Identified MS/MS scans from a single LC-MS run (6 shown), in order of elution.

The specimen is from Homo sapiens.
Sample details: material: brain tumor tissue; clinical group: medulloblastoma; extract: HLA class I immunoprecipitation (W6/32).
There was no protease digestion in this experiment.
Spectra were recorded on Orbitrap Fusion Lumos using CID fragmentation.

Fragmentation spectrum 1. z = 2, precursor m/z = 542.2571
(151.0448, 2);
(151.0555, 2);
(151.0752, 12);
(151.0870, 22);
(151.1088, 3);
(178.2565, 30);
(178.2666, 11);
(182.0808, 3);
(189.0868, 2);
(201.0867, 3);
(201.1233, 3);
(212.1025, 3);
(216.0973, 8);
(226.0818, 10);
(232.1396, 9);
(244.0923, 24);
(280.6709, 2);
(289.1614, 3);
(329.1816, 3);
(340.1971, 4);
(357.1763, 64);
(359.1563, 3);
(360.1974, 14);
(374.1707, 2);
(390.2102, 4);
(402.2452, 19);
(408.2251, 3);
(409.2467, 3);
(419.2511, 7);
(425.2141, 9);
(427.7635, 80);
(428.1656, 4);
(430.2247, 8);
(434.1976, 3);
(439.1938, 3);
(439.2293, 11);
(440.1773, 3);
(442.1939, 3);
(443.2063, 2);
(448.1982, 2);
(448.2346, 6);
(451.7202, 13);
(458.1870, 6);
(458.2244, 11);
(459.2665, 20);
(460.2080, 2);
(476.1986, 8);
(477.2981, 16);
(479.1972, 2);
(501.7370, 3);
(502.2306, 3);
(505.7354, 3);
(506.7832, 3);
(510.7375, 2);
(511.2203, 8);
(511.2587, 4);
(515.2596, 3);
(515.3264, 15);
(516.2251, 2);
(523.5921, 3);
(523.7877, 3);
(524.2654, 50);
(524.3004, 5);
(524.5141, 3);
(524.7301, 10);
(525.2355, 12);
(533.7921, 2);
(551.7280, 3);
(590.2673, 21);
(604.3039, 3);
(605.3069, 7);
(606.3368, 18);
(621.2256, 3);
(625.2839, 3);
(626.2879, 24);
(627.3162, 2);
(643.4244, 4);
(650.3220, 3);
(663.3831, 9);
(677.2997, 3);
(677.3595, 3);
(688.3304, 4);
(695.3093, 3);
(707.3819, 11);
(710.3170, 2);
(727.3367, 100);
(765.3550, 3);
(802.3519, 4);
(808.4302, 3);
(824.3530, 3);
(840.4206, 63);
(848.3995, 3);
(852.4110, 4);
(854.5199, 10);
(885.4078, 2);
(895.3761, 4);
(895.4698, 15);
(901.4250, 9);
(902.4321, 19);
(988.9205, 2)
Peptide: NEITSNSRY
Certainty: near certain
Theoretical neutral mass: 1082.4993 Da
Matched intensity: 36%
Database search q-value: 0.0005
Organism: Homo sapiens
Measured neutral mass: 1082.500 Da
Order taken from the database: N1-E2, S5-N6, S7-R8
Peak labels: y(1) 182.0808; a(2) 216.0973; b(2)-H2O 226.0818; b(2) 244.0923; a(3) 329.1816; b(3) 357.1763; y(3) 425.2141; b(8)-NH3²⁺ 443.2063; b(8)²⁺ 451.7202; b(4) 458.2244; y(5) 626.2879; y(6)-NH3 710.3170; y(6) 727.3367; y(7) 840.4206; b(8)-NH3 885.4078; b(8) 902.4321
Probably mixed in: EVPNKIINR, 2+, precursor 541.82. Ions: y(2) 289.1614; y(3) 402.2452; y(4) 515.3264; y(5) 643.4244; y(7) 854.5199

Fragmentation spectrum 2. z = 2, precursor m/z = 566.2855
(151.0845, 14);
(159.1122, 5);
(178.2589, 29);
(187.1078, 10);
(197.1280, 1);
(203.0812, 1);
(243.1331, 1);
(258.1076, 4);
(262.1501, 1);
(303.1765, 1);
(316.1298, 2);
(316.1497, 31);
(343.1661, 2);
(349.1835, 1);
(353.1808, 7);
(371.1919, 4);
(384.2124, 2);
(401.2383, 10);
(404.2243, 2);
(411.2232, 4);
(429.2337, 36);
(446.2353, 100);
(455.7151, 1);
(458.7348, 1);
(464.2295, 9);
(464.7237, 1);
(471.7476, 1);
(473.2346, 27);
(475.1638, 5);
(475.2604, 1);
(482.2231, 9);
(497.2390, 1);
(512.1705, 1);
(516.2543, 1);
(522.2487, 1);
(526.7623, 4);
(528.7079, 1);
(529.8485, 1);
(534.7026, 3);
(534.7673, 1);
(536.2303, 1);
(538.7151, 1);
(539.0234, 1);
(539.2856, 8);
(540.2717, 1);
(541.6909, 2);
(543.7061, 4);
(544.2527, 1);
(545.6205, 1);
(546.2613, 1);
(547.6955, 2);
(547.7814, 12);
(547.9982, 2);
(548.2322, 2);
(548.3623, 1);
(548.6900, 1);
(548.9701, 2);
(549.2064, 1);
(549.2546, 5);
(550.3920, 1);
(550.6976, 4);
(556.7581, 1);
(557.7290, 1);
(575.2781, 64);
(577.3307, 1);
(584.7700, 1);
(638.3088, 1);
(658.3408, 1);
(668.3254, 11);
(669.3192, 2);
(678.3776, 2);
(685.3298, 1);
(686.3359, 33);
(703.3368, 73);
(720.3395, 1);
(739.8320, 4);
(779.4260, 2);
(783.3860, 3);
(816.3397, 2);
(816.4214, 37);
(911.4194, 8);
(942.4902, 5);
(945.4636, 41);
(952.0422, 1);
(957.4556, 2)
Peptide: SVEIQEPSSR
Certainty: near certain
Theoretical neutral mass: 1130.5568 Da
Matched intensity: 77%
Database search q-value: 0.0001
Organism: Homo sapiens
Measured neutral mass: 1130.556 Da
Order taken from the database: S1-V2
Peak labels: a(2) 159.1122; b(2) 187.1078; internal EI 243.1331; internal QE 258.1076; y(2) 262.1501; b(3) 316.1497; y(6)-H2O²⁺ 343.1661; y(3) 349.1835; internal EIQ-H2O 353.1808; internal EIQ 371.1919; a(4) 401.2383; b(4)-H2O 411.2232; b(4) 429.2337; y(4) 446.2353; y(8)-H2O²⁺ 464.2295; y(8)-NH3²⁺ 464.7237; y(8)²⁺ 473.2346; b(5)-H2O 539.2856; b(5)-NH3 540.2717; y(5) 575.2781; a(6) 658.3408; b(6)-H2O 668.3254; y(6)-H2O 685.3298; b(6) 686.3359; y(6) 703.3368; b(7) 783.3860; y(7) 816.4214; y(8) 945.4636; b(9) 957.4556
Probably mixed in: TSYTTSTITR, 2+, precursor 565.79. Ions: y(5) 577.3307; y(6) 678.3776; y(7) 779.4260; y(8) 942.4902

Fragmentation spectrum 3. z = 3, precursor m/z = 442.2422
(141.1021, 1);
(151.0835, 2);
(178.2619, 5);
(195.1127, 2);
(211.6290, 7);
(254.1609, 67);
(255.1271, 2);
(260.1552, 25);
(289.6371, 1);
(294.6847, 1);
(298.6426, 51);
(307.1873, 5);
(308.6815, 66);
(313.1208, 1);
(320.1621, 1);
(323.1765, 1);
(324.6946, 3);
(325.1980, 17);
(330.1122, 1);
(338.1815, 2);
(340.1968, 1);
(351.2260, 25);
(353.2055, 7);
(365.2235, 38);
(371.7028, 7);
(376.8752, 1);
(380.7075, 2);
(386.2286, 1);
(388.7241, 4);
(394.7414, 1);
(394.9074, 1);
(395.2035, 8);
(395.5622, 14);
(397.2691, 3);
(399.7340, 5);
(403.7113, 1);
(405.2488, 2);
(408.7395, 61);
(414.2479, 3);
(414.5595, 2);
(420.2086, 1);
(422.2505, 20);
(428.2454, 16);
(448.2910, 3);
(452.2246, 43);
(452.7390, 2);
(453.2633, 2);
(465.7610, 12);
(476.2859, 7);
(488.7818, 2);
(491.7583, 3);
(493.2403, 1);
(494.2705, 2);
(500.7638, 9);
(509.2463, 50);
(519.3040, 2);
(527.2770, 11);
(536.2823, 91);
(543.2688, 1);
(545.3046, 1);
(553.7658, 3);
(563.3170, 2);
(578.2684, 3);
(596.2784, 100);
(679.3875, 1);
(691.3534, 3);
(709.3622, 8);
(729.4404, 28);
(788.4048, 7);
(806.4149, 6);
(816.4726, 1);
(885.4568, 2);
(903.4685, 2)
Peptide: RPAPPPISGGGYR
Certainty: near certain
Theoretical neutral mass: 1323.7048 Da
Matched intensity: 87%
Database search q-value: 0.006
Organism: Homo sapiens
Measured neutral mass: 1323.705 Da
Order taken from the database: R1-P2, Y12-R13
Peak labels: internal PP 195.1127; b(4)²⁺ 211.6290; b(2) 254.1609; y(5)²⁺ 255.1271; b(5)²⁺ 260.1552; y(6)-H2O²⁺ 289.6371; y(6)²⁺ 298.6426; b(3)-H2O 307.1873; b(6)²⁺ 308.6815; b(3) 325.1980; y(2) 338.1815; b(7)²⁺ 365.2235; y(3) 395.2035; b(8)-H2O²⁺ 399.7340; y(8)²⁺ 403.7113; internal PPPI 405.2488; b(8)²⁺ 408.7395; b(4) 422.2505; b(9)-H2O²⁺ 428.2454; y(4) 452.2246; b(10)²⁺ 465.7610; y(10)-H2O²⁺ 491.7583; b(11)²⁺ 494.2705; y(10)²⁺ 500.7638; y(5) 509.2463; b(5) 519.3040; y(11)-H2O²⁺ 527.2770; y(11)²⁺ 536.2823; y(6)-H2O 578.2684; y(6) 596.2784; y(7)-H2O 691.3534; y(7) 709.3622; b(7) 729.4404; y(8)-H2O 788.4048; y(8) 806.4149; b(8) 816.4726; y(9)-H2O 885.4568; y(9) 903.4685

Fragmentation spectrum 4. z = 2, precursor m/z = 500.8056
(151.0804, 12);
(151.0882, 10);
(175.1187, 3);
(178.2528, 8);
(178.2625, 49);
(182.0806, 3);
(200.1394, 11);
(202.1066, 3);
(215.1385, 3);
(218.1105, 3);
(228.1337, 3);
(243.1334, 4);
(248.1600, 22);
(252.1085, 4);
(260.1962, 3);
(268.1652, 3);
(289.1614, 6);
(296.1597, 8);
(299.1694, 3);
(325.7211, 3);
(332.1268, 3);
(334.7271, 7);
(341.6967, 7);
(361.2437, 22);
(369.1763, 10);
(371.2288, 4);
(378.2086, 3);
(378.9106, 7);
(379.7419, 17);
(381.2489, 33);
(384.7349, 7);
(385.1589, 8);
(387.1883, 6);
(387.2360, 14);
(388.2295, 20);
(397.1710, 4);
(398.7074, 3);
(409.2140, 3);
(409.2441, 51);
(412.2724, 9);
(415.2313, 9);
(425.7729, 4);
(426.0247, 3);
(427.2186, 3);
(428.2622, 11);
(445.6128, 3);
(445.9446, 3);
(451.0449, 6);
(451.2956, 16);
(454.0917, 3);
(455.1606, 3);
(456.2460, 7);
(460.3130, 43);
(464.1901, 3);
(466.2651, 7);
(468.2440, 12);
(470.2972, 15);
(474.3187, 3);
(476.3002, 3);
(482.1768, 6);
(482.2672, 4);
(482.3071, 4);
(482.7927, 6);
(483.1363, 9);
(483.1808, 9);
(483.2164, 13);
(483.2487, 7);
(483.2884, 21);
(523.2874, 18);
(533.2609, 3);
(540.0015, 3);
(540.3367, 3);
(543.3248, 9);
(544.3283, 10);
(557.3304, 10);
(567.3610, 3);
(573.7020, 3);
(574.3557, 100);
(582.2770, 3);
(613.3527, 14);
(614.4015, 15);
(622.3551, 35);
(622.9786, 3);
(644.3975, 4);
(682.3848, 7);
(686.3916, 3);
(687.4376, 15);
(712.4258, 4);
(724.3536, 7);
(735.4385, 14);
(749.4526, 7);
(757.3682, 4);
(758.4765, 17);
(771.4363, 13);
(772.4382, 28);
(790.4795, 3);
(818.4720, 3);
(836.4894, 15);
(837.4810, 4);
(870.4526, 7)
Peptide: ELALNVITK
Certainty: near certain
Theoretical neutral mass: 999.5964 Da
Matched intensity: 39%
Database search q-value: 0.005
Organism: Homo sapiens
Measured neutral mass: 999.597 Da
Order taken from the database: E1-L2, T8-K9
Peak labels: a(2) 215.1385; b(2) 243.1334; y(2) 248.1600; b(3)-H2O 296.1597; internal ALN 299.1694; y(3) 361.2437; y(7)-NH3²⁺ 371.2288; y(7)²⁺ 379.7419; b(4)-H2O 409.2441; y(4) 460.3130; b(5)-H2O 523.2874; y(5)-NH3 557.3304; y(5) 574.3557; b(6)-H2O 622.3551; y(6) 687.4376; b(7)-H2O 735.4385; y(7) 758.4765; b(8)-H2O 836.4894
Probably mixed in: DASLLIVNR, 2+, precursor 500.79. Ions: y(1) 175.1187; y(2) 289.1614; b(4) 387.1883; y(3) 388.2295; b(6) 613.3527; y(5) 614.4015; b(7) 712.4258

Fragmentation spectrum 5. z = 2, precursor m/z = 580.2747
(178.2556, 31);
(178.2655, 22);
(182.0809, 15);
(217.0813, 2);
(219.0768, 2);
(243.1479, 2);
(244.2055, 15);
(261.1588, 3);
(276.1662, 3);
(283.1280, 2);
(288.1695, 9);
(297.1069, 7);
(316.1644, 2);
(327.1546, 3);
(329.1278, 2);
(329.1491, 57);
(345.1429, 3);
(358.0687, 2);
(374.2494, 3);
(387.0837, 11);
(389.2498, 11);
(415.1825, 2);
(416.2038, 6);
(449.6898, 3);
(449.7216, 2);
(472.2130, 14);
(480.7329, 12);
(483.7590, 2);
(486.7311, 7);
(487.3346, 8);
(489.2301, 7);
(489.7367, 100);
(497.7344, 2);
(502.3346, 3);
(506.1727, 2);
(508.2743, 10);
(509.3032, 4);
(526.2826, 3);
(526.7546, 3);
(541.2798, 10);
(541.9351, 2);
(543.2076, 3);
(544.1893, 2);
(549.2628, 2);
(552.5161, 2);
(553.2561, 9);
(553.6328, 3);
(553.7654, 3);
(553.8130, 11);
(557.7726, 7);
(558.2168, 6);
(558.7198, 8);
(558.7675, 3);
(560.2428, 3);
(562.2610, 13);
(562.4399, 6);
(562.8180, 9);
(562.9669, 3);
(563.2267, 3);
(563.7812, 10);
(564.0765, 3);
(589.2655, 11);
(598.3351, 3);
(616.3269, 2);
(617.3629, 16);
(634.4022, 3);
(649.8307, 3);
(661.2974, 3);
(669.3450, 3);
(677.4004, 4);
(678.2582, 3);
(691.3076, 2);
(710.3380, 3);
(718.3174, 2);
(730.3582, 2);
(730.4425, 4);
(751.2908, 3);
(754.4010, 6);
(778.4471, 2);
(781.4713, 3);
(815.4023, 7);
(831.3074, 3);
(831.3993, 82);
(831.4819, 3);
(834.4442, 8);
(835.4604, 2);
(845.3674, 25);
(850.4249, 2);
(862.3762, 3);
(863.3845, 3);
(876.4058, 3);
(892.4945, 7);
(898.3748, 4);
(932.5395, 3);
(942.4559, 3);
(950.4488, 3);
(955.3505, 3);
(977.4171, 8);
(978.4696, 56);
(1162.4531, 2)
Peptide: HFSSTTGLFY
Certainty: very likely
Theoretical neutral mass: 1158.5346 Da
Matched intensity: 41%
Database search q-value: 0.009
Organism: Homo sapiens
Measured neutral mass: 1158.535 Da
Order taken from the database: H1-T5
Peak labels: y(1) 182.0809; internal LF 261.1588; y(2) 329.1491; b(8)²⁺ 416.2038; b(9)-H2O²⁺ 480.7329; b(9)²⁺ 489.7367; b(5) 560.2428; b(6) 661.2974; b(7) 718.3174; b(8) 831.3993; b(9) 978.4696

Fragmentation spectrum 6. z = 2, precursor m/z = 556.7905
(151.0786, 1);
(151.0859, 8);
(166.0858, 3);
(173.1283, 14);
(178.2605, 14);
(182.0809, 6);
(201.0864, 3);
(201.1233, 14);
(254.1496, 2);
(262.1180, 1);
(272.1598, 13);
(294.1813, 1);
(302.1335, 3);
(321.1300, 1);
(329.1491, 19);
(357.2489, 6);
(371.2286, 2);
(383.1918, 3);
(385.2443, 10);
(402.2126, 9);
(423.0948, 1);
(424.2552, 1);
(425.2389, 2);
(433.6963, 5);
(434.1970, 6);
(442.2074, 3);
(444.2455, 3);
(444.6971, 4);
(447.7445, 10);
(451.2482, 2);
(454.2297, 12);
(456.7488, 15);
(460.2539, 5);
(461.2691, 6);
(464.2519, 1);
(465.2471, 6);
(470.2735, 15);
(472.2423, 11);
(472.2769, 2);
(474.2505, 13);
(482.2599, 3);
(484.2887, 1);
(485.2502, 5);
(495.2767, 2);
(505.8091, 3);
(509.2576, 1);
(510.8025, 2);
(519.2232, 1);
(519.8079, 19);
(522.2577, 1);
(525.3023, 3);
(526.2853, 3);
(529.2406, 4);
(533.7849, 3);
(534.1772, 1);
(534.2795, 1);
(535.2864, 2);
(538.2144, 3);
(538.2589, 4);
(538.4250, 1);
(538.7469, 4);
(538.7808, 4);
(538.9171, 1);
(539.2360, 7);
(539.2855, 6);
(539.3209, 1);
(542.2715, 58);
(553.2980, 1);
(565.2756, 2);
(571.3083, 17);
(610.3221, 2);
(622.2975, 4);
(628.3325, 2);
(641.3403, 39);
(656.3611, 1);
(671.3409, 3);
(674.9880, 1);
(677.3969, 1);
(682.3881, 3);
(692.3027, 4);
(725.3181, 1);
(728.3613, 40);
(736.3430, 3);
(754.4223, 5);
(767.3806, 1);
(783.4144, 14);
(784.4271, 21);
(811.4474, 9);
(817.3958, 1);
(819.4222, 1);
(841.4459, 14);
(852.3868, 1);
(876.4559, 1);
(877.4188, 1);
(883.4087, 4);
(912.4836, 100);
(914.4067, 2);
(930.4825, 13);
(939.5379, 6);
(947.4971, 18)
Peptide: AETGLVGRYF
Certainty: near certain
Theoretical neutral mass: 1111.5662 Da
Matched intensity: 53%
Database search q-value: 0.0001
Organism: Homo sapiens
Measured neutral mass: 1111.566 Da
Order taken from the database: A1-E2
Peak labels: y(1) 166.0858; b(2) 201.0864; internal TGL-H2O 254.1496; internal TGL 272.1598; b(3) 302.1335; y(2) 329.1491; internal TGLV 371.2286; a(5) 444.2455; y(8)-H2O²⁺ 447.7445; b(5)-H2O 454.2297; y(8)²⁺ 456.7488; b(9)-H2O²⁺ 465.2471; b(5) 472.2423; b(9)²⁺ 474.2505; y(3) 485.2502; y(4) 542.2715; b(6)-H2O 553.2980; b(6) 571.3083; b(7)-H2O 610.3221; b(7) 628.3325; y(5) 641.3403; y(6) 754.4223; b(8) 784.4271; y(7) 811.4474; y(8) 912.4836; b(9) 947.4971